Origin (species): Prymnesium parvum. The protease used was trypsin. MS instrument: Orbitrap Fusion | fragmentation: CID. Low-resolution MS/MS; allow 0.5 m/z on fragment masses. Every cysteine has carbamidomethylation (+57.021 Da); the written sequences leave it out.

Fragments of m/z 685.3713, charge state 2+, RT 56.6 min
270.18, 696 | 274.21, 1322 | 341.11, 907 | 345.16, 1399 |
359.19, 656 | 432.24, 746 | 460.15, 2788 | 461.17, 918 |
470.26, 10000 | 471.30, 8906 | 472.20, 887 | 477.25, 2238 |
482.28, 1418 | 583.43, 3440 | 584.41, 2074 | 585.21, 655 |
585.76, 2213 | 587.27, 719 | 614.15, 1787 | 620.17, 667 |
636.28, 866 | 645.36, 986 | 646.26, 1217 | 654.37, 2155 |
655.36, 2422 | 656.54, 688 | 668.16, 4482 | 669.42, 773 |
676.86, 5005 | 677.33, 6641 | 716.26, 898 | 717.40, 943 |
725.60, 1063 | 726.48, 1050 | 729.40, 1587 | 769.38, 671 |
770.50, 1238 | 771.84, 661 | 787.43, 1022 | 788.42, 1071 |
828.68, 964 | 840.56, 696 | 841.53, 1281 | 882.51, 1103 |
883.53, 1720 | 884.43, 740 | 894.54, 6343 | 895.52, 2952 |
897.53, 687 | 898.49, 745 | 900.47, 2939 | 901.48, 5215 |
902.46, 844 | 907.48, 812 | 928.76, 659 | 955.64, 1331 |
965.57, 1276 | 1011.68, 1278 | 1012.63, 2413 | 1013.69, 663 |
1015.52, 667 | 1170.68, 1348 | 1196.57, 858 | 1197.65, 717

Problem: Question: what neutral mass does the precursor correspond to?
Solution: By the relation M = (m/z − 1.00728) × 2, M is 1368.728 Da.

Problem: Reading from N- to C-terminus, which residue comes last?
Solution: Arginine, written R.

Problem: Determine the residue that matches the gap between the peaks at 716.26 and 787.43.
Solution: A residue mass of 71.04, that of alanine (A), matches the observed gap of 71.17.

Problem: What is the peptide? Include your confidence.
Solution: {"VTSAGGGDAALPVVR": "firm, 99%"}

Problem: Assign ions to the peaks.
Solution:
270.18 → b3-H2O
274.21 → y2
341.11 → b4-H2O
359.19 → b4
470.26 → y4
583.43 → y5
645.36 → b8
654.37 → y6
676.86 → parent-H2O++
677.33 → parent-NH3++
716.26 → b9
725.60 → y7
769.38 → b10-H2O
787.43 → b10
840.56 → y8
882.51 → b11-H2O
897.53 → y9
900.47 → b11
1011.68 → y11